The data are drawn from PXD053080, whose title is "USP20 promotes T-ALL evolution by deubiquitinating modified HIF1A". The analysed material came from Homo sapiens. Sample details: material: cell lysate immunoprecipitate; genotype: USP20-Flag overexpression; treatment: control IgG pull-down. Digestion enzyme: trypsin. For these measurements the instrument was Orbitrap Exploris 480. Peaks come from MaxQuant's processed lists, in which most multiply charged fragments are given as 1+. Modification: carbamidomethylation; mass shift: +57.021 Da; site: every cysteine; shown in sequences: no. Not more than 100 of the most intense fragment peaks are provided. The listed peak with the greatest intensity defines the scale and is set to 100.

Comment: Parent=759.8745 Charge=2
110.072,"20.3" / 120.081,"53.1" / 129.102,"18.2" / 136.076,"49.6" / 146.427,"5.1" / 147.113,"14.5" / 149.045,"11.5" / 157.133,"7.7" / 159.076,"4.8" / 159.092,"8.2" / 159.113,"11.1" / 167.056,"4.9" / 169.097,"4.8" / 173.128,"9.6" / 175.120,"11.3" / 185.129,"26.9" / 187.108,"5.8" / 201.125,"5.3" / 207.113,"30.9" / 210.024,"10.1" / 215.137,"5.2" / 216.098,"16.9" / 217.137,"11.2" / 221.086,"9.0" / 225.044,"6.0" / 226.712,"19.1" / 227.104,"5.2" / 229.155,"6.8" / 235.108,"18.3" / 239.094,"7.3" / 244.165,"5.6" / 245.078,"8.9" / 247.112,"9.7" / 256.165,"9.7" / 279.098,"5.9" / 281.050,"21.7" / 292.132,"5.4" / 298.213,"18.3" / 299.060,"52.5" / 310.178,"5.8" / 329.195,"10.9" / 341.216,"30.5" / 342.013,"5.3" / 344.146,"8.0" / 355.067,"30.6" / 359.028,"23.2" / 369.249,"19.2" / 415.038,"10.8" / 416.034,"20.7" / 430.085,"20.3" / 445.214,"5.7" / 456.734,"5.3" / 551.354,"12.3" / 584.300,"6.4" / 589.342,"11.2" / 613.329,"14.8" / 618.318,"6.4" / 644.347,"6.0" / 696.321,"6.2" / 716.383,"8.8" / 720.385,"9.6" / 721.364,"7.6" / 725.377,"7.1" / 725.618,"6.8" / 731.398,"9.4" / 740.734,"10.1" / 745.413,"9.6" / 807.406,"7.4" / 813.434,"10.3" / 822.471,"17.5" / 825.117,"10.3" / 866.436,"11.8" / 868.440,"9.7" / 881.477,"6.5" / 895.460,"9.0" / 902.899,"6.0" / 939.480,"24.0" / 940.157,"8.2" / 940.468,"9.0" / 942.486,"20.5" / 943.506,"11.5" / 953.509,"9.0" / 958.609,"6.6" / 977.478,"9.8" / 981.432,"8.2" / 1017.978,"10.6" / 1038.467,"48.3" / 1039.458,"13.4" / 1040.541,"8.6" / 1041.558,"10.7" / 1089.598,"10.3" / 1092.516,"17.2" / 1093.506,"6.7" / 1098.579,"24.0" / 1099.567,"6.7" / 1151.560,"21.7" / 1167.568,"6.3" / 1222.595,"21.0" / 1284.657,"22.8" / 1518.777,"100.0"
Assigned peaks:
Imm-F: 120.081
a2: 207.113
y3: 341.216
y10: 1098.579
y12: 1284.657
y8: 942.486
b2: 235.108
y1-H2O: 129.102
y1: 147.113
y5: 551.354
y9: 1041.558
y2: 244.165
b3: 292.132
Hits:
#1 SFGEGVEFDPLPPK 0.95
Mass error: -3.8 ppm
Share of listed intensity explained: 19%
Cleavages seen: 9 of 13
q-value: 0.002
Stretches of unproven order: S1-F2, E7-D9, P10-L11